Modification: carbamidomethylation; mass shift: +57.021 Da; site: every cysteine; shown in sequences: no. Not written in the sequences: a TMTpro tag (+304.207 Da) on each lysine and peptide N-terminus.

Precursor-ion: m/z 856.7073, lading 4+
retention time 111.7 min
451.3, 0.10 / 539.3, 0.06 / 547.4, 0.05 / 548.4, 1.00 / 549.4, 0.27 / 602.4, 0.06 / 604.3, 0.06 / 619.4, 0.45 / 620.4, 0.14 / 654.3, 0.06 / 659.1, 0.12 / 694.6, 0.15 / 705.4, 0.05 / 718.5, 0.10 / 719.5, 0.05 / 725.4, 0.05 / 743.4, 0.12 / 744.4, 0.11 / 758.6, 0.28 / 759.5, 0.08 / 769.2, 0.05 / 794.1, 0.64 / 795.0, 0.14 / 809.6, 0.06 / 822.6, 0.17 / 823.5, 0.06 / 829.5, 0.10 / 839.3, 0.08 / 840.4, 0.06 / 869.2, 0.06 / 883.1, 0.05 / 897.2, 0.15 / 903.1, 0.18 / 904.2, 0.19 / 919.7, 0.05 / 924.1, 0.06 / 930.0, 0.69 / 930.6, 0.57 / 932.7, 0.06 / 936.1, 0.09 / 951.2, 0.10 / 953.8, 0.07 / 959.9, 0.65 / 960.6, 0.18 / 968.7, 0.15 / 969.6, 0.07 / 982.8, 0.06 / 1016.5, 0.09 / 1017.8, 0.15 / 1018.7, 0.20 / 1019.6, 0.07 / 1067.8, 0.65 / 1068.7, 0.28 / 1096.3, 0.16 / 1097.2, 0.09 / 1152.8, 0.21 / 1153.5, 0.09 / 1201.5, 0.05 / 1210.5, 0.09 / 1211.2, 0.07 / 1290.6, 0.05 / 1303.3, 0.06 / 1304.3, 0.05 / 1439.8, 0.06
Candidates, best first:
1. DGHFALEELAQAGYEVVGLDWTVAPK	0.99
Mods: only the fixed ones; Calculated monoisotopic mass: 3422.8008 Da; Precursor error: -0.2 ppm; Matched intensity: 51%; Protein's organism: Homo sapiens; Stretches of unproven order: D1-L9
Annotation: 451.3 -> y1, 548.4 -> y2, 549.4 -> y2 13C, 619.4 -> y3, 620.4 -> y3 13C, 659.1 -> b9++, 694.6 -> b10++, 718.5 -> y4, 719.5 -> y4 13C, 743.4 -> b4-H2O, 758.6 -> b11++, 794.1 -> b12++, 809.6 -> y12++, 822.6 -> b13++, 904.2 -> b14++, 919.7 -> y14++, 968.7 -> b15++, 1017.8 -> b16++, 1067.8 -> b17++, 1096.3 -> b18++, 1152.8 -> b19++, 1210.5 -> b20++, 1290.6 -> y9, 1303.3 -> b21++

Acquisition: Sample: Homo sapiens. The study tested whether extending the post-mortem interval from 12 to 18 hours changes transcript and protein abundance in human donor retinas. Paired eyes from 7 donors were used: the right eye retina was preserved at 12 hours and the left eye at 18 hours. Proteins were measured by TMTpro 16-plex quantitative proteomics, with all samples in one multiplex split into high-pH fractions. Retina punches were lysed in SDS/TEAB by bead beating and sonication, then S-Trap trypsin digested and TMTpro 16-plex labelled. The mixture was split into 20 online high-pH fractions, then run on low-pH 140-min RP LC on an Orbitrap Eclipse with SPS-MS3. Experimental condition: material: retina (macular punch inferior to fovea); mixed in multiplex: post-mortem interval 12 h and 18 h, 7 donors; fraction: high pH fraction 30% acetonitrile. Digestion was done with trypsin. Mass spectrometer: Orbitrap Eclipse. Fragmentation method: CID. The fragment scans are low resolution (about ±0.5 m/z).